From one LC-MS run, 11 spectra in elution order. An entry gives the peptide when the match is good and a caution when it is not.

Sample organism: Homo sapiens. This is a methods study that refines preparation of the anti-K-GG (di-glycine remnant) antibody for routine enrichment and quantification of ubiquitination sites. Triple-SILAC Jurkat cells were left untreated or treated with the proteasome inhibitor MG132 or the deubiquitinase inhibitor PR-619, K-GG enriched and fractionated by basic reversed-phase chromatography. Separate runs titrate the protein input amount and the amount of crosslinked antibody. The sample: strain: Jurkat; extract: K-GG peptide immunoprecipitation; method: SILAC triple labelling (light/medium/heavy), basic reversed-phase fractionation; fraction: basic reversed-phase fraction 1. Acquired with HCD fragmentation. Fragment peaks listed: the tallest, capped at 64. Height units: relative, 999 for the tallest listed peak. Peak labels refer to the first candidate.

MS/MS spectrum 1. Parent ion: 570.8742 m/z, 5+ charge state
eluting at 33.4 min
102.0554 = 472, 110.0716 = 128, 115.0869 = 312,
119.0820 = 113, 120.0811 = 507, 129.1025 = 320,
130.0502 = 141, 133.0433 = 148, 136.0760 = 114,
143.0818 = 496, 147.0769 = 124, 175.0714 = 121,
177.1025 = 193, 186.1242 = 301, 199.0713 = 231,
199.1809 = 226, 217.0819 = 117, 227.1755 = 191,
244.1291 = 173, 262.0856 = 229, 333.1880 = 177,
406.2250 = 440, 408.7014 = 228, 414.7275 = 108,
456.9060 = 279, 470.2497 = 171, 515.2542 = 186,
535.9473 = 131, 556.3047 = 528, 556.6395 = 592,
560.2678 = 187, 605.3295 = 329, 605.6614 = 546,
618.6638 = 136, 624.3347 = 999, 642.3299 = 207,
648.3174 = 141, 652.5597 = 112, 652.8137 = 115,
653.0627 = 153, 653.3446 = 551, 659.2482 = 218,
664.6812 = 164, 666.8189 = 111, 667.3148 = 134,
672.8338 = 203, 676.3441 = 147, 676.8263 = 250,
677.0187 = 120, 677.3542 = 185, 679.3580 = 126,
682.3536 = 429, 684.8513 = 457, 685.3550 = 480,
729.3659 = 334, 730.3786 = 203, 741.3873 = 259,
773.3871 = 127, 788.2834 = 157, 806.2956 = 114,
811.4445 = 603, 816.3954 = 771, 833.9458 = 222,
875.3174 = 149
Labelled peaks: y10++ at 515.25; y13++ +PKN at 684.85; y13+++ at 456.91; y14++ +L at 741.39; y16++ +GK at 833.95; y16+++ at 556.30; y17+++ +F at 605.33; y18+++ +G at 624.33; y19+++ +S at 653.34; y20+++ +S at 682.35; y23+++ +GSE at 773.39; y24+++ +E at 816.40; b2 +AA at 143.08; b3 +T at 244.13; b8 at 806.30; y6-H2O at 667.31; y13-NH3++ at 676.34; b7-H2O at 659.25; b8-H2O at 788.28; b9-H2O at 875.32; a2 at 115.09; internal-SS-CO at 147.08; internal-SS at 175.07; internal-GK at 186.12; internal-SE-H2O at 199.07; internal-SE at 217.08; internal-TC[Carbamidomethyl] at 262.09; immonium E at 102.06; immonium H at 110.07; immonium F at 120.08; immonium C(cam) at 133.04; y16+++ 13C at 556.64; y17+++ 13C at 605.66; y13++ 13C at 685.36
Sequence: AATC[Carbamidomethyl]EGSESSGFGKLPKNVSSATHSARN
P(correct): 0.90
Elemental formula: C116H188N38O44S; Intensity explained: 65%; Bonds covered: 12 of 27; Precursor neutral mass: 2849.335 Da

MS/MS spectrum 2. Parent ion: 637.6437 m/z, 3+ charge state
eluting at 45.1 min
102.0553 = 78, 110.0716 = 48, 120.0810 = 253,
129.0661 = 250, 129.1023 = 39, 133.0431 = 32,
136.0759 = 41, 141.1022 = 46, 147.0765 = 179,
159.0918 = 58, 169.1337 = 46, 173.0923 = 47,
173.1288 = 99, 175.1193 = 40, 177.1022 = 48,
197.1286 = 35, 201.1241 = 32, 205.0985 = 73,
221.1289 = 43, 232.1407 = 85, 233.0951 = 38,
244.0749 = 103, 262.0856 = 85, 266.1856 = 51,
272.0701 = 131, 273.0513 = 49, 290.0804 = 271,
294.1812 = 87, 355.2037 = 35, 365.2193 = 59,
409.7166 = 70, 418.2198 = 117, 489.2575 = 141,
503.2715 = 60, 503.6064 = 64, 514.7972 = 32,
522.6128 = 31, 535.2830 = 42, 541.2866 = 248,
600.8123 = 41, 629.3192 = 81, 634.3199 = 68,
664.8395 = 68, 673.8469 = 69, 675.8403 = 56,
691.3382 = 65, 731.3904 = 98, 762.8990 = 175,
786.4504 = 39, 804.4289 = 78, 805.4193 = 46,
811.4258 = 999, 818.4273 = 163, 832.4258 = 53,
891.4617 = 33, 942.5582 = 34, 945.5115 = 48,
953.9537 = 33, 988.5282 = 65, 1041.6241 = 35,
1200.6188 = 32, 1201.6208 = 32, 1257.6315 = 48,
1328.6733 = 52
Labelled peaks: y7 at 731.39; y8 +S at 818.43; y8++ at 409.72; y10 +GL at 988.53; y12 +PD at 1200.62; y12++ at 600.81; y13 +G at 1257.63; y13++ at 629.32; y14 +A at 1328.67; y14++ at 664.84; y16++ +PV at 762.90; y17++ +P at 811.43; y17+++ at 541.29; b2 +EC[Carbamidomethyl] at 290.08; b2-H2O at 272.07; a1 at 102.06; a2 at 262.09; internal-AG at 129.07; internal-PV-CO at 169.13; internal-LS-CO at 173.13; internal-PV at 197.13; internal-LS at 201.12; internal-PPV at 294.18; internal-PPVA at 365.22; immonium C(cam) at 133.04; immonium W at 159.09; y12 13C at 1201.62
Sequence: EC[Carbamidomethyl]PPVAGPDGLSKAWGRGG
P(correct): 0.90
Elemental formula: C82H127N25O26S; Intensity explained: 59%; Bonds covered: 8 of 18; Precursor neutral mass: 1909.909 Da

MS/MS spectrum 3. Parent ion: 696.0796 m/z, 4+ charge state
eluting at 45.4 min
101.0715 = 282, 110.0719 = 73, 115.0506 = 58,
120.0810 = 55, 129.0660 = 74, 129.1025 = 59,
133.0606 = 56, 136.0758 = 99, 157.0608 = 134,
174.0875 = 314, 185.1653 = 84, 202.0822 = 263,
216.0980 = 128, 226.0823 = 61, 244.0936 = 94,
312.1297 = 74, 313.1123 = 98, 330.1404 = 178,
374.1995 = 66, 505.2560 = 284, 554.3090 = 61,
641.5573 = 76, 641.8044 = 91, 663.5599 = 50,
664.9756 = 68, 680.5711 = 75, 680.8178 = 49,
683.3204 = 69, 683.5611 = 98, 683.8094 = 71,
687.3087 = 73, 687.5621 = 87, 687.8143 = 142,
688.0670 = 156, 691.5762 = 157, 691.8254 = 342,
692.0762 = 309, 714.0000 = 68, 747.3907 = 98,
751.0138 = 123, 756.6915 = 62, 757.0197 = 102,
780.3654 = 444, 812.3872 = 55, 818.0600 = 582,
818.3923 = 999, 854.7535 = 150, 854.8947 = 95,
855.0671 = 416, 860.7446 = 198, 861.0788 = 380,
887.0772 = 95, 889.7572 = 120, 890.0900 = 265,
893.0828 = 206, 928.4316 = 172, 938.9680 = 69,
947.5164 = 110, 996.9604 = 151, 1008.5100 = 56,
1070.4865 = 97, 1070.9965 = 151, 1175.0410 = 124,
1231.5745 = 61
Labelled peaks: y14++ at 854.89; y15++ +F at 928.43; y16++ +H at 996.96; y16+++ at 664.98; y17++ +F at 1070.49; y17+++ at 714.00; y18+++ +Q at 756.69; y19+++ +A at 780.37; y20+++ +L at 818.06; y21+++ +Q at 860.74; y22+++ +S at 889.76; b2 +NS at 202.08; b3 +Q at 330.14; b3-H2O at 312.13; b3-NH3 at 313.11; a2 at 174.09; p-H2O++++ at 691.58; p-NH3++++ at 691.83; immonium Q at 101.07; immonium H at 110.07; immonium F at 120.08; p-NH3++++ 13C at 692.08; y18+++ 13C at 757.02; y20+++ 13C at 818.39; y21+++ 13C at 861.08; y22+++ 13C at 890.09; y17++ 13C at 1071.00
Sequence: NSQLAQFHFTN[Deamidated]RDC[Carbamidomethyl]DSLKGLC[Carbamidomethyl]RI
P(correct): 0.90
Elemental formula: C117H185N37O38S2; Intensity explained: 61%; Bonds covered: 9 of 22; Precursor neutral mass: 2780.289 Da

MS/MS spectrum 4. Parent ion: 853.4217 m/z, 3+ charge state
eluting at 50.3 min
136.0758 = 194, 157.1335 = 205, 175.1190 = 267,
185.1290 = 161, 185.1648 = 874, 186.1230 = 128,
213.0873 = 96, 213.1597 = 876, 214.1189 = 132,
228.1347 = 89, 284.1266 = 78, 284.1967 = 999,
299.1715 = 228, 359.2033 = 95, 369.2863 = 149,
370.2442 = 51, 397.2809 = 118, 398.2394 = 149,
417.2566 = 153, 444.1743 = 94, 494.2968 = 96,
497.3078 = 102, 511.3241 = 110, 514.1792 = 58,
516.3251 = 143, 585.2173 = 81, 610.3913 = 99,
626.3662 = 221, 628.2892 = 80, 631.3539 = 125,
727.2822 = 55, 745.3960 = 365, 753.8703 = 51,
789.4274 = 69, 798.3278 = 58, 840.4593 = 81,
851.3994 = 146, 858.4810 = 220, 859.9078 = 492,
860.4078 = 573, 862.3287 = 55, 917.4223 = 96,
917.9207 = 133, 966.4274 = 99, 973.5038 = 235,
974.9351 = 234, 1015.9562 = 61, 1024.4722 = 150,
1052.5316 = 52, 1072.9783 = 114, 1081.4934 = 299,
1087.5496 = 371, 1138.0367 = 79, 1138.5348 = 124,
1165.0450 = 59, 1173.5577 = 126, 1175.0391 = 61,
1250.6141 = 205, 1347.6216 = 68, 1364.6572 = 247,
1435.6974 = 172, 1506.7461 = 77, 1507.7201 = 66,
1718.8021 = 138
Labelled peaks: y9 at 1087.55; y10 +Y at 1250.61; y11 +N at 1364.66; y12 +A at 1435.70; y13 +A at 1506.75; y13++ at 753.87; y15 +PD at 1718.80; y15++ at 859.91; y16++ +D at 917.42; y17++ +D at 974.94; y18++ +V at 1024.47; y19++ +N at 1081.49; y20++ +I at 1138.04; y21++ +A at 1173.56; b2 +VI at 213.16; b3 +A at 284.20; b4 +I at 397.28; b5 +N at 511.32; b6 +V at 610.39; b8 +DD at 840.46; b10 +PD at 1052.53; y11-NH3 at 1347.62; y15-NH3++ at 851.40; y17-NH3++ at 966.43; y18-NH3++ at 1015.96; y19-NH3++ at 1072.98; y21-NH3++ at 1165.05; b5-NH3 at 494.30; a2 at 185.16; internal-IA-CO at 157.13; internal-IA at 185.13; internal-NV-CO at 186.12; internal-DP at 213.09; internal-NV at 214.12; internal-IN at 228.13; internal-AIN at 299.17; internal-AINV at 398.24; immonium Y at 136.08; y15++ 13C at 860.41; y16++ 13C at 917.92; y20++ 13C at 1138.53
Sequence: VIAINVDDPDAANYN[Deamidated]DINDVKRL
P(correct): 0.45
Lower-ranked matches: VIAINVDDPDAANYNDIN[Deamidated]DVKRL [0.45]
The peaks do not settle the modification site.
Precursor neutral mass: 2557.243 Da

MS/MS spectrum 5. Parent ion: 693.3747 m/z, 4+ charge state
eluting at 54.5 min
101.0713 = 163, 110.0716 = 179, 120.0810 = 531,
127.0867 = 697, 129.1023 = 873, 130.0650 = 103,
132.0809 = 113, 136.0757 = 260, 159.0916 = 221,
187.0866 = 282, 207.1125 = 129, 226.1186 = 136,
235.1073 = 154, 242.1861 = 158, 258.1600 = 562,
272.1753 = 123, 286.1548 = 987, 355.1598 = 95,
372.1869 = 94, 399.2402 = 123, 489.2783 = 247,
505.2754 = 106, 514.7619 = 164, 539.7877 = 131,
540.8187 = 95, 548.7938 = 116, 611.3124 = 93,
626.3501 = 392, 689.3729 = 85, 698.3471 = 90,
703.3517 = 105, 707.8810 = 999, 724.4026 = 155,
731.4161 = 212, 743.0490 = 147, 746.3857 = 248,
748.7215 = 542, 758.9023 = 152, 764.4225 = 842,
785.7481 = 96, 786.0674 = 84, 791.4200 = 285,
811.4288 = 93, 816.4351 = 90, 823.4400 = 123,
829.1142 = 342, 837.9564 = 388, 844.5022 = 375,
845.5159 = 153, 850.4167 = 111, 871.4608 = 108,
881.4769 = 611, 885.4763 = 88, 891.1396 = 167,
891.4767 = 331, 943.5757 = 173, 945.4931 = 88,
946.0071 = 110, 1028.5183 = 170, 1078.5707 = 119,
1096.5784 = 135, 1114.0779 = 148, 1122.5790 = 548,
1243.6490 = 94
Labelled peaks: y12++ at 626.35; y13++ +Y at 707.88; y14++ +L at 764.42; y15++ +F at 837.96; y17++ +QS at 945.49; y21++ at 1122.58; y21+++ at 748.72; y22+++ +K at 791.42; y23+++ +I at 829.11; y24+++ +W at 891.14; b2 +VW at 286.15; b3 +I at 399.24; b8 at 881.48; b9++ +Q at 505.28; b10 +S at 1096.58; b10++ at 548.79; b11 +F at 1243.65; y21-NH3++ at 1114.08; b10-H2O at 1078.57; b10-H2O++ at 539.79; a2 at 258.16; internal-SF-CO at 207.11; internal-SF at 235.11; internal-PGAE at 355.16; immonium Q at 101.07; immonium H at 110.07; immonium F at 120.08; immonium Y at 136.08; immonium W at 159.09; y24+++ 13C at 891.48
Sequence: VWIKPGAEQSFLYGN[Deamidated]HVLKSGLGRI
P(correct): 0.90
Elemental formula: C129H200N34O34; Intensity explained: 61%; Bonds covered: 10 of 24; Precursor neutral mass: 2769.470 Da

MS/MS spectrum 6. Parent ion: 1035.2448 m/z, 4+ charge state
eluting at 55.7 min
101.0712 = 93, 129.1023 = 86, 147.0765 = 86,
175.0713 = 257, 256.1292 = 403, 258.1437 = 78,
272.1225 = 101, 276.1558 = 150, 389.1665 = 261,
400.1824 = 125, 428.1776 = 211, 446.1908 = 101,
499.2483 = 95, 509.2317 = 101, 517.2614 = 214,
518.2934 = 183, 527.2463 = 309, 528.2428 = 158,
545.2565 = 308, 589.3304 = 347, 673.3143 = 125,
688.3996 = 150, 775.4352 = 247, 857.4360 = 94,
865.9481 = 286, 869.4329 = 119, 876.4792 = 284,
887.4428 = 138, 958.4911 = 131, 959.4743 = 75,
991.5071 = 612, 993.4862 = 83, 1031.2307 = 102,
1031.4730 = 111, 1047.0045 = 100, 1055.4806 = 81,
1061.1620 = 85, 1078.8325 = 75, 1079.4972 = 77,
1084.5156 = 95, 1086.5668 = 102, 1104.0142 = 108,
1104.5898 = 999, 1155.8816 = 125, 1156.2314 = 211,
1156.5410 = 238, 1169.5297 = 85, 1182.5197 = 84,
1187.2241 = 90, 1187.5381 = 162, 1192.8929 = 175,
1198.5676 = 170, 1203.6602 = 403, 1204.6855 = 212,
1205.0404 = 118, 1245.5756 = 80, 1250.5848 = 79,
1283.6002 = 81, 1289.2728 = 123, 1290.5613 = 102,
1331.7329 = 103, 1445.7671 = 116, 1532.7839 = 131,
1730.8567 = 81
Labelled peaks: y12 at 1331.73; y13 +N at 1445.77; y16++ +PTS at 865.95; y20++ at 1104.01; y21++ +M at 1169.53; y29+++ at 1084.52; y31+++ +TL at 1155.88; y32+++ +Q at 1198.57; b2 +SS at 175.07; b4 +VD at 389.17; b5 +G at 446.19; b6 +V at 545.26; b7 +Q at 673.31; b9 +TL at 887.44; b10 +A at 958.49; b35+++ at 1250.58; y16-NH3++ at 857.44; b3-H2O at 256.13; b5-H2O at 428.18; b6-H2O at 527.25; b9-H2O at 869.43; b13-H2O at 1283.60; a2 at 147.08; a6 at 517.26; internal-SVA at 258.14; internal-VDG at 272.12; internal-DGVQ at 400.18; immonium Q at 101.07
Sequence: SSVDGVQTLAQTNEEKIMDSC[Carbamidomethyl]NPTSNQ[Deamidated]VLDTSVAKEKL
P(correct): 0.75
Lower-ranked matches: SSVDGVQTLAQTNEEKIMDSC[Carbamidomethyl]NPTSN[Deamidated]QVLDTSVAKEKL [0.15]
The peaks do not settle the modification site.
Precursor neutral mass: 4136.950 Da

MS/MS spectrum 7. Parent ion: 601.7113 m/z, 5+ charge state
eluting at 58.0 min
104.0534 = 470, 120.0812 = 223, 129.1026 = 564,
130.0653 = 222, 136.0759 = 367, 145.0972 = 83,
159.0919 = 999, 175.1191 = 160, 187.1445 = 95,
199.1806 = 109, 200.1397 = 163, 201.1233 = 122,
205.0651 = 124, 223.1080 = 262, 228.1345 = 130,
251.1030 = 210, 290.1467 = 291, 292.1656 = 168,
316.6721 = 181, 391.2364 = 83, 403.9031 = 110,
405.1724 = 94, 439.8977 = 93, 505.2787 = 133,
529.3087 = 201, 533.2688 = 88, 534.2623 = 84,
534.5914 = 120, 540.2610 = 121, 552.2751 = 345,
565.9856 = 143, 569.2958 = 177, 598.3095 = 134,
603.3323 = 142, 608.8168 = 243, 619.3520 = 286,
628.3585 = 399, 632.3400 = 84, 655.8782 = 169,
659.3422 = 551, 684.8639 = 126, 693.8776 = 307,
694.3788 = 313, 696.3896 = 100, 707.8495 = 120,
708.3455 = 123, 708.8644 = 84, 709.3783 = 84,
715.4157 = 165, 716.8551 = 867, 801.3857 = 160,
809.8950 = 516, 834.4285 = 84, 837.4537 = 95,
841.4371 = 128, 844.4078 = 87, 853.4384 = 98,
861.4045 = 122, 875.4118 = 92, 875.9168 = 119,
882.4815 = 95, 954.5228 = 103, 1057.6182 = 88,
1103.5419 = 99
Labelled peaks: y11++ at 659.34; y11+++ at 439.90; y12++ +D at 716.86; y13++ +W at 809.90; y14++ +M at 875.41; b2 +YK at 292.17; b3 +V at 391.24; b4 +N at 505.28; b6 +PI at 715.42; b9 +KVD at 1057.62; b9++ at 529.31; b11++ +PT at 628.36; b12++ +M at 693.88; y12-H2O++ at 707.85; y12-NH3++ at 708.35; y13-NH3++ at 801.39; b11-H2O++ at 619.35; b12-H2O++ at 684.86; p-NH3^5 at 598.31; immonium M at 104.05; immonium Y at 136.08; immonium W at 159.09; b12++ 13C at 694.38; y14++ 13C at 875.92
Sequence: YKVNPIKVDPTMWDTIKN[Deamidated]DVKDDRI
P(correct): 0.85
Elemental formula: C134H214N34O42S; Intensity explained: 53%; Bonds covered: 9 of 24; Precursor neutral mass: 3003.520 Da

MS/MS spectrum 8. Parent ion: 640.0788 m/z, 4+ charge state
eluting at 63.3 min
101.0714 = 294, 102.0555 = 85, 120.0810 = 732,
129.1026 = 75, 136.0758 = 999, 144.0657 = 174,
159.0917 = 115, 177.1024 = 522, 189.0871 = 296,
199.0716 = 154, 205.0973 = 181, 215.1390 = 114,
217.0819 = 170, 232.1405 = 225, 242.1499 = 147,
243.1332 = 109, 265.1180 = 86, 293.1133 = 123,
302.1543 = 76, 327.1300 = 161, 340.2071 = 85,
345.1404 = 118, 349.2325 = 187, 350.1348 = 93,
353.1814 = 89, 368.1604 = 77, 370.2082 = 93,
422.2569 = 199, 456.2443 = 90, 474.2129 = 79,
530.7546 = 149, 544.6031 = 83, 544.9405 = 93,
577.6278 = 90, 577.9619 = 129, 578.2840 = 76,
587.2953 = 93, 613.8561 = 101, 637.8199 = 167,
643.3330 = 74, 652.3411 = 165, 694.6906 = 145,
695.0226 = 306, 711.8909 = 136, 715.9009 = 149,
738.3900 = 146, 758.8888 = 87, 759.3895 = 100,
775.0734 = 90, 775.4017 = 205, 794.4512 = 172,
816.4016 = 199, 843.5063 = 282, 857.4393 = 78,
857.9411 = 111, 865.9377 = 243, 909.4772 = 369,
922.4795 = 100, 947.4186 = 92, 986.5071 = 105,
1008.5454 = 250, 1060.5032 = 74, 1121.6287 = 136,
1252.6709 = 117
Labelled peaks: y14++ at 758.89; y15++ +D at 816.40; y15+++ at 544.60; y16++ +V at 865.94; y16+++ at 577.63; y17++ +I at 922.48; y18++ +Q at 986.51; y20+++ +LQ at 738.39; b2 +DT at 217.08; b3 +Q at 345.14; y16-NH3++ at 857.44; b2-H2O at 199.07; b3-H2O at 327.13; a2 at 189.09; y15+++ 13C at 544.94; y16+++ 13C at 577.96; y14++ 13C at 759.39; y16-NH3++ 13C at 857.94
Sequence: DTQLQQIVDKTIIN[Deamidated]ADKDGDGRI
P(correct): 0.85
Elemental formula: C107H181N31O41; Intensity explained: 23%; Bonds covered: 7 of 22; Precursor neutral mass: 2556.286 Da

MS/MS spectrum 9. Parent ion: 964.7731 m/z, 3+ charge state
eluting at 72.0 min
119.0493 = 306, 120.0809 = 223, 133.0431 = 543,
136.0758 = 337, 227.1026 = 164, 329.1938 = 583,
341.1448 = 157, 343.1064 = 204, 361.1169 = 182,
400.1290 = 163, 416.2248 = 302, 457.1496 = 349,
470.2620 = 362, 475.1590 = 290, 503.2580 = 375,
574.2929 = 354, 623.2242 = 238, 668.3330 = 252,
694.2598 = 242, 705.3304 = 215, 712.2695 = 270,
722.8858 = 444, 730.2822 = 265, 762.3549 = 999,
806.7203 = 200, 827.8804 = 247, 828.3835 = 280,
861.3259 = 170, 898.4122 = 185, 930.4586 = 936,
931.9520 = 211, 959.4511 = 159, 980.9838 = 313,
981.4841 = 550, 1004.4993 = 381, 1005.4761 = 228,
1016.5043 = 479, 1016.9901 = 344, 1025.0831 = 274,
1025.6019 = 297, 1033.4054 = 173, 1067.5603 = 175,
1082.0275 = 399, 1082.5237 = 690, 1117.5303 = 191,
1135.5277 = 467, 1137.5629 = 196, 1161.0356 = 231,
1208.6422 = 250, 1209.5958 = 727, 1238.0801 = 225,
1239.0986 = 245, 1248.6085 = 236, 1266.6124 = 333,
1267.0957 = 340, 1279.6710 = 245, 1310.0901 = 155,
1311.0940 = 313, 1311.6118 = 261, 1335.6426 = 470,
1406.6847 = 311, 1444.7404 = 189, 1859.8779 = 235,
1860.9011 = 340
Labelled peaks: y11 at 1004.50; y12 +M at 1135.53; y13 +L at 1248.61; y14 +S at 1335.64; y14++ at 668.33; y15 +A at 1406.68; y19 at 1859.88; y19++ at 930.46; y20++ +T at 980.98; y21++ +A at 1016.50; y22++ +M at 1082.03; y23++ +A at 1117.53; y24++ +S at 1161.04; y25++ +P at 1209.60; y26++ +G at 1238.08; y27++ +G at 1266.61; b3 +EAC[Carbamidomethyl] at 361.12; b5 +GG at 475.16; b8 +PSA at 730.28; b9 +M at 861.33; b11 +AT at 1033.41; b3-H2O at 343.11; b4-H2O at 400.13; b5-H2O at 457.15; b8-H2O at 712.27; internal-PE at 227.10; internal-PEN at 341.14; immonium C(cam) at 133.04; y20++ 13C at 981.48; y22++ 13C at 1082.52
Sequence: EAC[Carbamidomethyl]GGPSAMATPENLASLMKGMASSPGRGG
P(correct): 0.90
Elemental formula: C116H194N36O42S4; Intensity explained: 51%; Bonds covered: 14 of 29; Precursor neutral mass: 2891.297 Da

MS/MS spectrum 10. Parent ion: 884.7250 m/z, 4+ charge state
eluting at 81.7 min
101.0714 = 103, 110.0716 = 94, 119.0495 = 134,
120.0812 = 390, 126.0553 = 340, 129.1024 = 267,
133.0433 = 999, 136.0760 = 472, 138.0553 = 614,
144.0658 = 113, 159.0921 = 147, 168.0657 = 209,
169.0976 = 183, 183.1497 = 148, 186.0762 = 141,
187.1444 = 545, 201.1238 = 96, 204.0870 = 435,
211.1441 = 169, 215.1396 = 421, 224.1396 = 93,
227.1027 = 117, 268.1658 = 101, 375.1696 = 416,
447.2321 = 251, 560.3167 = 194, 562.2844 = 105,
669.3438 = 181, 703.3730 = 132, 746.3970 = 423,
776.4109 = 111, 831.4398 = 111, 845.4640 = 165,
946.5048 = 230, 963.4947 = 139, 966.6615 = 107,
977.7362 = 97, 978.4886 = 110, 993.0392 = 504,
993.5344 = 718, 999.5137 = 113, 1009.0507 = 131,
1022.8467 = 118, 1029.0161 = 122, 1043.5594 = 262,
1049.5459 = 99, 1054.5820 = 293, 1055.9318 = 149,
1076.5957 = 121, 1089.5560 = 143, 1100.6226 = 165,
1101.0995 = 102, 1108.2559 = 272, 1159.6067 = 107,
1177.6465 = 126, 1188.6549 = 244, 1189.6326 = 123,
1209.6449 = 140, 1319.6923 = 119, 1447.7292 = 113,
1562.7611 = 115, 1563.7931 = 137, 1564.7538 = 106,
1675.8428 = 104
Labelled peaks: y10 at 1188.65; y12 +C[Carbamidomethyl]V at 1447.73; y13 +D at 1562.76; y14 +I at 1675.84; y17++ +PLV at 993.04; y18++ +T at 1043.56; y28+++ at 1054.58; b2 +TL at 215.14; b3 +C[Carbamidomethyl] at 375.17; b11 at 1209.64; b12++ +Q at 669.34; b14++ +LT at 776.41; b9-H2O at 978.49; b12-H2O at 1319.69; a2 at 187.14; internal-PAV at 268.17; immonium Q at 101.07; immonium C(cam) at 133.04; immonium W at 159.09; y17++ 13C at 993.53
Sequence: TLC[Carbamidomethyl]PAVKEPNVQLTPLVIDC[Carbamidomethyl]VKTVWLSQGRN
P(correct): 0.90
Elemental formula: C156H259N43O46S2; Intensity explained: 41%; Bonds covered: 10 of 30; Precursor neutral mass: 3534.871 Da

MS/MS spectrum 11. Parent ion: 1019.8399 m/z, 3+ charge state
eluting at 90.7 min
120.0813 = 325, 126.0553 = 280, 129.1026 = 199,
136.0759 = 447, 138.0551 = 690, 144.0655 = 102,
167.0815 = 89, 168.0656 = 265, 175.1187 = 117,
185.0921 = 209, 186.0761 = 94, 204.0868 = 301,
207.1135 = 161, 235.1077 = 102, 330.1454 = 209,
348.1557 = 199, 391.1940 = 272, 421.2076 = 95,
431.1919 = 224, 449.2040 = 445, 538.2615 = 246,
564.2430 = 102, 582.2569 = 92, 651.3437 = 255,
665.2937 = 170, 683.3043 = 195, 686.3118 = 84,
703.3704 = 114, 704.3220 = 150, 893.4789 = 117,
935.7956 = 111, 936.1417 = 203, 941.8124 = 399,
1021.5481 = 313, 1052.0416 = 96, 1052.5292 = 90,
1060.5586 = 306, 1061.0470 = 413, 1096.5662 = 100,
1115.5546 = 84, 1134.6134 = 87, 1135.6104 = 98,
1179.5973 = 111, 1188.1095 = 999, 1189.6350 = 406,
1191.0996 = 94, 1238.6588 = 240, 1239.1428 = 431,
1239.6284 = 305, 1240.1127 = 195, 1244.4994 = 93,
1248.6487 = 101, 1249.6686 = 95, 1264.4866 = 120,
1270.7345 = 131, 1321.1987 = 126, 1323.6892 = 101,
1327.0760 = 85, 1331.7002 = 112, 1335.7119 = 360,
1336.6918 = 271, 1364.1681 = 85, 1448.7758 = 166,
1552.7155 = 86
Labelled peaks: y5 at 651.34; y11 at 1335.71; y18++ at 1060.56; y21++ +PSA at 1188.11; y22++ +T at 1238.66; y25+++ +PSY at 941.81; b2 +YA at 235.11; b5 +PSY at 582.26; b6 +T at 683.30; y18-NH3++ at 1052.04; y21-NH3++ at 1179.60; b5-H2O at 564.24; b6-H2O at 665.29; a2 at 207.11; internal-PSY-H2O at 330.15; internal-PSY at 348.16; internal-PSYT at 449.20; immonium F at 120.08; immonium Y at 136.08
Sequence: YAPSYTPSAPMDTNLLSN[Deamidated]IQKLFSERI
P(correct): 0.35
Lower-ranked matches: YAPSYTPSAPMDTNLLSNIQ[Deamidated]KLFSERI [0.25]
The peaks do not settle the modification site.
Precursor neutral mass: 3056.498 Da